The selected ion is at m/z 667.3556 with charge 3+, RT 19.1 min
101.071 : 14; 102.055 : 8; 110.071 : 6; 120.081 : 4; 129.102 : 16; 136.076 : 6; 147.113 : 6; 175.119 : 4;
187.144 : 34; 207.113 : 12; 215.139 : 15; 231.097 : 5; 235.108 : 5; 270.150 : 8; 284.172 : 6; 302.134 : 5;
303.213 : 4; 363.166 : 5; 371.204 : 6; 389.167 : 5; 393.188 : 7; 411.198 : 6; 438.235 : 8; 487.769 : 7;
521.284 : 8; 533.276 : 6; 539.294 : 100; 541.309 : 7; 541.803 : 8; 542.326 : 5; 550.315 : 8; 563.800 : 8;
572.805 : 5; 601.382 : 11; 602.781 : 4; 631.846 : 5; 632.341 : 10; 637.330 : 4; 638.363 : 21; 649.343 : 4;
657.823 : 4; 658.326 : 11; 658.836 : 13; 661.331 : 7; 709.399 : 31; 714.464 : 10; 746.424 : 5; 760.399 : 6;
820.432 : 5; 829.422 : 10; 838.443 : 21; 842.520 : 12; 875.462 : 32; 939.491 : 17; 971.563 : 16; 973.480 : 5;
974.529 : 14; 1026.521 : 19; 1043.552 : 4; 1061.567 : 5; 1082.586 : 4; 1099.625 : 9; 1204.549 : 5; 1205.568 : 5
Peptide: TLQKAGFEVSTEAVPASHK
Posterior probability: 0.99
Chemical formula: C88H142N24O29
Calculated monoisotopic mass: 1999.0375 Da
Error: +3.8 ppm
Explained intensity: 66%
Cleavages seen: 13 of 18
Source protein: MnmC-like methyltransferase domain-containing protein (Amuc_0693, B2UPZ5)
Order taken from the database: T1-L2, Q3-A5, G6-F7, P15-A16
Annotation:
m/z 147.113: y1
m/z 284.172: y2
m/z 371.204: y3
m/z 539.294: y5
m/z 270.150: y5^2
m/z 638.363: y6
m/z 709.399: y7
m/z 838.443: y8
m/z 939.491: y9
m/z 1026.521: y10
m/z 215.139: b2
m/z 542.326: b5
m/z 746.424: b7
m/z 875.462: b8
m/z 438.235: b8^2
m/z 974.529: b9
m/z 487.769: b9^2
m/z 1061.567: b10
m/z 129.102: y1-H2O
m/z 521.284: y5-H2O
m/z 820.432: y8-H2O
m/z 1043.552: b10-H2O
m/z 572.805: b11-H2O^2
m/z 637.330: b12-H2O^2
m/z 187.144: a2
m/z 231.097: int(TE)
m/z 302.134: int(TEA)
m/z 389.167: int(STEA)
m/z 393.188: int(PASH)
m/z 101.071: imm Q
m/z 102.055: imm E
m/z 110.071: imm H
m/z 120.081: imm F

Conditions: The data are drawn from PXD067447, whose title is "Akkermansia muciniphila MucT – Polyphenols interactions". Organism: Akkermansia muciniphila ATCC BAA-835. Sample conditions: strain: MucT (ATCC BAA-835); material: cells; medium: basal medium; treatment: vehicle control; time: 21 h. The digesting enzyme was trypsin. Note that the data were acquired on Orbitrap Exploris 480 with HCD fragmentation.